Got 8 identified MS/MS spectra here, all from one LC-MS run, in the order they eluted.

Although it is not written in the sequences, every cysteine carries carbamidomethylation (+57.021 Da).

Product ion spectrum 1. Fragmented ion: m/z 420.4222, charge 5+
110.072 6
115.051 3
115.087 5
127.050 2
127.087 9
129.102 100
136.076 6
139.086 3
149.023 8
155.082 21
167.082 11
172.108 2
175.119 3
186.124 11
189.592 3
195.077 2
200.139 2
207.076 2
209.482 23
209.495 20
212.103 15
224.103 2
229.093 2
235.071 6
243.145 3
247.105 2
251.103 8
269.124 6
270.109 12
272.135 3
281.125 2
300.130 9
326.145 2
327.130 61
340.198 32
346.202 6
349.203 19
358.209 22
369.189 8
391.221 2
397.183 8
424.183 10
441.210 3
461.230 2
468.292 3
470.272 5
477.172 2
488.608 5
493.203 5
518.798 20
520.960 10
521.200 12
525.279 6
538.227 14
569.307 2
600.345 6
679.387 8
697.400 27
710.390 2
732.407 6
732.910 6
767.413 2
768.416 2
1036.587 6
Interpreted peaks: 358.21 y4, 600.35 y7, 697.40 y8, 349.20 y8^2, 470.27 y11^2, 1036.59 y12, 518.80 y12^2, 346.20 y12^3, 732.41 y18^2, 488.61 y18^3, 520.96 y19^3, 155.08 b2, 270.11 b3, 327.13 b4, 424.18 b5, 538.23 b6, 129.10 y1-H2O, 186.12 y2-H2O, 243.15 y3-H2O, 340.20 y4-H2O, 521.20 b6-NH3, 127.09 a2, 525.28 parent^4, 115.05 int GG, 200.14 int AK, 212.10 int PN, 229.09 int GGGG, 269.12 int GPN, 326.15 int NPGG, 397.18 int PGGGGA, 732.91 y18^2 iso1
Matches:
* PGDGPNPGGGGAKPGGKPGGKPGGK (confidence 0.90)
Calculated mass: 2097.0715 Da | Error: +1.5 ppm | Cleavages seen: 11 of 24 | From protein: Sm domain-containing protein (BOX15_Mlig018409g1, A0A267E5M1) | Protein's organism: Macrostomum lignano | Neutral mass: 2097.075 Da | Stretches of unproven order: P1-G2, G8-K13, G15-K17, G19-K21, P22-K25

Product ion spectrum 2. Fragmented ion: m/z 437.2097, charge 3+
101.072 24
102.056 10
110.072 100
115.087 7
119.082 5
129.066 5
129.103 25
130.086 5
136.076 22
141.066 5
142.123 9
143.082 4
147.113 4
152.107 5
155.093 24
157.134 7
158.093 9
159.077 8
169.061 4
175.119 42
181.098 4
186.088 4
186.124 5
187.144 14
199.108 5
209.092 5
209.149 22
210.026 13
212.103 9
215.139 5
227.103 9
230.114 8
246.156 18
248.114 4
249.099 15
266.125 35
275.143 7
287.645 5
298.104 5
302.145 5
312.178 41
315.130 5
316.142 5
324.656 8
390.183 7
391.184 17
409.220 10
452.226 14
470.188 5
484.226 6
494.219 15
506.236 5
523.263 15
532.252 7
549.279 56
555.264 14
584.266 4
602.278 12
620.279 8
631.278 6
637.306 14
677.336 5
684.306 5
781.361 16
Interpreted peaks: 175.12 y1, 312.18 y2, 484.23 y4, 555.26 y5, 684.31 y6, 781.36 y7, 391.18 y7^2, 215.14 b2, 158.09 y1-NH3, 187.14 a2, 315.13 int QGE, 470.19 int PEAGD, 101.07 imm(Q), 102.06 imm(E), 110.07 imm(H)
Matches:
* LTQGEPEAGDHR (confidence 0.99)
Calculated mass: 1308.6058 Da | Error: +1.1 ppm | Cleavages seen: 7 of 11 | Neutral mass: 1308.607 Da | Stretches of unproven order: L1-T2, Q3-E5, G9-D10

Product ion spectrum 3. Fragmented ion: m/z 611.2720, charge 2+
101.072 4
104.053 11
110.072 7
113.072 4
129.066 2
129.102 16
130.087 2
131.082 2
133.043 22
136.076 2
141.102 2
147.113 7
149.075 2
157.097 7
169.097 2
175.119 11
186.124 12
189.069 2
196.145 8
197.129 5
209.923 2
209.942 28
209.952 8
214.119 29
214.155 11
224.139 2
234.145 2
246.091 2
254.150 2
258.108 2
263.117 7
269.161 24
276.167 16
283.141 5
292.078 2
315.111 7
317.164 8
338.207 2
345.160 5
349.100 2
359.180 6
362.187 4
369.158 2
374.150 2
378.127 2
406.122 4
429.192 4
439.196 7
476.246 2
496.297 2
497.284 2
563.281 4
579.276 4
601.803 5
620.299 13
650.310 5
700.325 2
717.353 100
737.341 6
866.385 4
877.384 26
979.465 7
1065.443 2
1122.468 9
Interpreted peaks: 175.12 y1, 276.17 y2, 476.25 y4, 563.28 y5, 620.30 y6, 717.35 y7, 359.18 y7^2, 877.38 y8, 439.20 y8^2, 1065.44 y10, 1122.47 y11, 157.10 b2, 214.12 b3, 345.16 b4, 700.33 y7-NH3, 129.10 a2, 186.12 a3, 317.16 a4, 189.07 int GM, 246.09 int GGM, 292.08 int MC, 315.11 int CPG, 349.10 int GMC, 406.12 int GGMC, 104.05 imm(M), 133.04 imm(C(cam))
Matches:
* VGGMCPGSAETR (confidence 0.99)
Calculated mass: 1220.5278 Da | Error: +1.4 ppm | Cleavages seen: 10 of 11 | Neutral mass: 1220.529 Da | Stretches of unproven order: A9-E10

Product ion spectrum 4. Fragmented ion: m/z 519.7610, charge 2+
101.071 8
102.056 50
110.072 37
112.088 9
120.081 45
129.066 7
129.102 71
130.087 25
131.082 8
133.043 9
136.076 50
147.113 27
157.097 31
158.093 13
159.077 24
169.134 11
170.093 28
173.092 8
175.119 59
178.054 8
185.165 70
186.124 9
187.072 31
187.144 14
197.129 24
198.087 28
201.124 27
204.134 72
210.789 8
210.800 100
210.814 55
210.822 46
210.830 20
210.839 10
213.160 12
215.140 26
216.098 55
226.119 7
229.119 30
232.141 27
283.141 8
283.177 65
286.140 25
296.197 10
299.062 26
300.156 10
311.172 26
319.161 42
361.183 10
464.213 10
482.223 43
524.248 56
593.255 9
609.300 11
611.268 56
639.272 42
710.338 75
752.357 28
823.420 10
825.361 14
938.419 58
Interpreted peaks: 147.11 y1, 204.13 y2, 319.16 y3, 482.22 y4, 611.27 y5, 710.34 y6, 823.42 y7, 216.10 b3, 129.10 y1-H2O, 130.09 y1-NH3, 186.12 y2-H2O, 464.21 y4-H2O, 593.26 y5-H2O, 198.09 b3-H2O, 311.17 b4-H2O, 102.06 imm(E), 136.08 imm(Y)
Matches:
* GGTLVEYDGK (confidence 0.99)
Calculated mass: 1037.5029 Da | Error: +4.3 ppm | Cleavages seen: 7 of 9 | From protein: UTP--glucose-1-phosphate uridylyltransferase (BOX15_Mlig028647g3, A0A267GES5) | Protein's organism: Macrostomum lignano | Neutral mass: 1037.507 Da | Stretches of unproven order: G1-T3

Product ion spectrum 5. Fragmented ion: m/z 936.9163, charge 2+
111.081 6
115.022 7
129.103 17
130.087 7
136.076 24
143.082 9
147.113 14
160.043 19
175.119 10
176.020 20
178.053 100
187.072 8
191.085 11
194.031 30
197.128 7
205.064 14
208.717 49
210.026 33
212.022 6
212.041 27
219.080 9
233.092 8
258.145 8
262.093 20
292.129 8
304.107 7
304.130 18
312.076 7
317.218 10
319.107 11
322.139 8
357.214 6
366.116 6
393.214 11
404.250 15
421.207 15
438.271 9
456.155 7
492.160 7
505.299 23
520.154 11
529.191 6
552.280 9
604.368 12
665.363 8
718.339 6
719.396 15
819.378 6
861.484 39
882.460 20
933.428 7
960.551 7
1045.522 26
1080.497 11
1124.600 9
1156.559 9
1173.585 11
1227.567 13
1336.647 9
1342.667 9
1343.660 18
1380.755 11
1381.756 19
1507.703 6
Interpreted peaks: 147.11 y1, 718.34 y6, 819.38 y7, 933.43 y8, 1080.50 y9, 1227.57 y10, 129.10 y1-H2O, 130.09 y1-NH3, 258.15 y2-NH3, 529.19 b6-H2O
Matches:
* SSGEADVFFNTADEQQK (confidence 0.90)
Calculated mass: 1871.8174 Da | Error: +0.4 ppm | Cleavages seen: 6 of 16 | Neutral mass: 1871.818 Da | Stretches of unproven order: S1-V7, A12-Q16

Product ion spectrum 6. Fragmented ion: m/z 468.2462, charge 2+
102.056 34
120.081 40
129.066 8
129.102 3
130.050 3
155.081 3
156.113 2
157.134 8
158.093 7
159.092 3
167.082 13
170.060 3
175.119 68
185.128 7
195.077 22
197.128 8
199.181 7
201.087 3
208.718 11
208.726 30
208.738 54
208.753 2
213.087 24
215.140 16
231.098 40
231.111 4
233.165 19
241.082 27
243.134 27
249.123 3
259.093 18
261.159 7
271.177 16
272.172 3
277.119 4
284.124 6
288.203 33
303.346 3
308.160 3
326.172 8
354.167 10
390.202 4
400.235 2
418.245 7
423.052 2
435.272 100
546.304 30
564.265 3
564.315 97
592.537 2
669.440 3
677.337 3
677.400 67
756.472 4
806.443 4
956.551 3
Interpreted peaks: 175.12 y1, 288.20 y2, 435.27 y3, 564.32 y4, 677.40 y5, 806.44 y6, 259.09 b2, 158.09 y1-NH3, 271.18 y2-NH3, 418.25 y3-NH3, 546.30 y4-H2O, 241.08 b2-H2O, 354.17 b3-H2O, 102.06 a1, 231.10 a2, 215.14 int EL-CO, 233.17 int FL-CO, 243.13 int EL, 249.12 int EF-CO, 261.16 int FL, 277.12 int EF, 390.20 int LEF, 120.08 imm(F)
Matches:
* EELEFLR (confidence 0.99)
Calculated mass: 934.4760 Da | Error: +2.0 ppm | Cleavages seen: 6 of 6 | Neutral mass: 934.478 Da | Stretches of unproven order: none

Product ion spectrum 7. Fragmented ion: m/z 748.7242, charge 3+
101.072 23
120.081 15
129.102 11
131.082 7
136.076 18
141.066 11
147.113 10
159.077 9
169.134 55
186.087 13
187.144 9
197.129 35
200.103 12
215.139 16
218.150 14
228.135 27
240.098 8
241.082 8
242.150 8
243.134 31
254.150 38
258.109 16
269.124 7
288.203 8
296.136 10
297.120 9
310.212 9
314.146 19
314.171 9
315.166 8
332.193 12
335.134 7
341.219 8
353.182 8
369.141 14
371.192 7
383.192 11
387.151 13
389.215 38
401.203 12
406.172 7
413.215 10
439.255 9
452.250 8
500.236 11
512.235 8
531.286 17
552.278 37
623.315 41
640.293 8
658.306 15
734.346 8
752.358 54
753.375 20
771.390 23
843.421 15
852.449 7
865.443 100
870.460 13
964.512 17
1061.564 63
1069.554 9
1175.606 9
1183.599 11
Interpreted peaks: 147.11 y1, 218.15 y2, 332.19 y3, 389.22 y4, 552.28 y5, 623.32 y6, 752.36 y7, 865.44 y8, 964.51 y9, 1061.56 y10, 531.29 y10^2, 1175.61 y11, 159.08 b2, 401.20 b4, 658.31 b6, 771.39 b7, 870.46 b8, 1069.55 b10, 1183.60 b11, 129.10 y1-H2O, 315.17 y3-NH3, 734.35 y7-H2O, 141.07 b2-H2O, 254.15 b3-H2O, 383.19 b4-H2O, 512.24 b5-H2O, 640.29 b6-H2O, 753.38 b7-H2O, 852.45 b8-H2O, 131.08 a2, 169.13 int PV-CO, 186.09 int AN, 187.14 int TL-CO, 197.13 int PV, 200.10 int QA, 215.14 int TL, 228.14 int VQ, 240.10 int EQ-H2O, 242.15 int QI, 243.13 int LE, 258.11 int EQ, 310.21 int PVL, 314.15 int QAN, 314.17 int LEA, 335.13 int YGN, 341.22 int QIV, 353.18 int EQI-H2O, 369.14 int EEQ-H2O, 371.19 int EQI, 387.15 int EEQ, 406.17 int AYGN, 413.22 int VQAN, 439.26 int PVLE, 500.24 int LEEQ, 101.07 imm(Q), 136.08 imm(Y)
Matches:
* GTLEEQIVQANPVLEAYGNAK (confidence 0.99)
Calculated mass: 2243.1434 Da | Error: +3.3 ppm | Cleavages seen: 16 of 20 | Neutral mass: 2243.151 Da | Stretches of unproven order: G1-T2, L3-E4, E5-Q6, Q9-A10

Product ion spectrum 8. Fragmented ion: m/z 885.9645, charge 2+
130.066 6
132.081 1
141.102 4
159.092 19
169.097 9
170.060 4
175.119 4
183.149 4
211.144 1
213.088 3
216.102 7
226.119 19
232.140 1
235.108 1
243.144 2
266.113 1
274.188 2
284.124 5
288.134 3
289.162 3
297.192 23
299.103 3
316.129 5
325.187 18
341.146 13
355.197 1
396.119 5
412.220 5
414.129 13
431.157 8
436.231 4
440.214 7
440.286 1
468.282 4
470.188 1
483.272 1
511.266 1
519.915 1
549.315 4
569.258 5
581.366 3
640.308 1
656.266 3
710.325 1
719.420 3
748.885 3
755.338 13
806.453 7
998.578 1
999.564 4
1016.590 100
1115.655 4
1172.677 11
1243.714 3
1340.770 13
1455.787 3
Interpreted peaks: 175.12 y1, 232.14 y2, 289.16 y3, 436.23 y4, 549.32 y5, 719.42 y7, 806.45 y8, 1016.59 y10, 1115.66 y11, 1172.68 y12, 1243.71 y13, 1340.77 y14, 1455.79 y15, 316.13 b2, 431.16 b3, 656.27 b6, 755.34 b7, 998.58 y10-H2O, 999.56 y10-NH3, 288.13 a2, 141.10 int PA-CO, 169.10 int PA, 183.15 int PI-CO, 211.14 int PI, 213.09 int DP, 226.12 int PAG, 284.12 int DPA, 325.19 int PAGV, 341.15 int DPAG, 355.20 int PISG, 468.28 int PISGI, 581.37 int PISGII, 159.09 imm(W)
Matches:
* WEDPAGVPISGIIFGGR (confidence 0.99)
Calculated mass: 1769.9101 Da | Error: +2.5 ppm | Cleavages seen: 13 of 16 | Neutral mass: 1769.914 Da | Stretches of unproven order: W1-E2, P8-I9, G11-I12

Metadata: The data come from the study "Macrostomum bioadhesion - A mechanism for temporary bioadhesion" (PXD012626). The biological material was derived from Macrostomum lignano. enzyme=trypsin. Instrument = Q Exactive; fragmentation = HCD.